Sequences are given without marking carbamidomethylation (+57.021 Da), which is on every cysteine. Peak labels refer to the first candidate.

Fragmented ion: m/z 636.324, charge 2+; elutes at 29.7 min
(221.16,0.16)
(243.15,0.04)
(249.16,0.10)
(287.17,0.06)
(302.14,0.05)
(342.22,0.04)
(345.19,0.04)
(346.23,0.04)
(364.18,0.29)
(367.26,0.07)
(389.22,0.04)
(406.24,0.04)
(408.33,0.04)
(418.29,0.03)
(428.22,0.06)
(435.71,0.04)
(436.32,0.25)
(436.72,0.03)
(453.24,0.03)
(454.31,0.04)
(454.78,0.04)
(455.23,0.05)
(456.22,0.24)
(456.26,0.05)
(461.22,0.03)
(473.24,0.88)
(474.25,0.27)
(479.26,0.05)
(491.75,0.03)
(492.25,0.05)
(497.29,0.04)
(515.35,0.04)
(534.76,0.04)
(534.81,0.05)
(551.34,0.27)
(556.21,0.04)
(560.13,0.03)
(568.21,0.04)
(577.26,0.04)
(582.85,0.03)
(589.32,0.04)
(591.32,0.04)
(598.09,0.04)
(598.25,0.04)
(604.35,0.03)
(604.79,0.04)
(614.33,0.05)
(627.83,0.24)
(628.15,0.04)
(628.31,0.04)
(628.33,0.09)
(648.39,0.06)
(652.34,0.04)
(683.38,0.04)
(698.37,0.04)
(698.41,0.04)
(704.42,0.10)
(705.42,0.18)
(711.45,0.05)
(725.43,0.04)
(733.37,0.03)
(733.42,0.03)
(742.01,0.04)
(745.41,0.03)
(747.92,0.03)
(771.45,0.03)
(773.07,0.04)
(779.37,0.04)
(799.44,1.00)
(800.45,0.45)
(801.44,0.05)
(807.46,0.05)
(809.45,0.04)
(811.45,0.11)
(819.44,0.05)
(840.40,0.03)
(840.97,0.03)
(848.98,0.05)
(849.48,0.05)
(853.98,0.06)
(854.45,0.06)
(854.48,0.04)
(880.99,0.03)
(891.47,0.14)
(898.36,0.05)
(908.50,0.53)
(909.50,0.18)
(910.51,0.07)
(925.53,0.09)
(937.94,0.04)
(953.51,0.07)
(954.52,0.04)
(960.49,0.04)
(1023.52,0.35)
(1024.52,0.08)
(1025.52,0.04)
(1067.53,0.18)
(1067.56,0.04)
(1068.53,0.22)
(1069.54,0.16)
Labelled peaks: 473.24: y4, 683.38: y6, 811.45: y7, 908.50: y8, 1023.52: y9, 249.16: b2, 364.18: b3, 461.22: b4, 589.32: b5, 799.44: b7, 953.51: b9, 1067.53: b10, 302.14: y2-NH3, 456.22: y4-NH3, 891.47: y8-NH3, 346.23: b3-H2O, 221.16: a2, 925.53: a9, 474.25: y4 isotope, 800.45: b7 isotope, 909.50: y8 isotope, 954.52: b9 isotope, 1024.52: y9 isotope
Possible sequences:
* TFDPKPIPGNW, probability 0.99
Mods: none
Formula: C61H86N14O16
Theoretical neutral mass: 1270.6346 Da
Matched intensity: 55%
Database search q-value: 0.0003
From protein: Glutamine synthetase (GLUL, P15104)
Protein positions: 237-247
Species: Homo sapiens
Precursor neutral mass: 1270.633 Da
Termini: one end was not made by the enzyme
Residues the ladder does not order: T1-F2, P6-I7, P8-G9

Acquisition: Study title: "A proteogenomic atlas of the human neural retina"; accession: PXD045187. This sample is of Homo sapiens origin. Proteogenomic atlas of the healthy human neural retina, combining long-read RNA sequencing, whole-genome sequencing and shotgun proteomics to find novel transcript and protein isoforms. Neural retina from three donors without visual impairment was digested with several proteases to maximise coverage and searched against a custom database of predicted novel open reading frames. Conditions of this sample: material: neural retina; clinical group: healthy (no visual impairment). For digestion, chymotrypsin was used. The data come from timsTOF Pro 2. The fragment scans are low resolution (about ±0.5 m/z).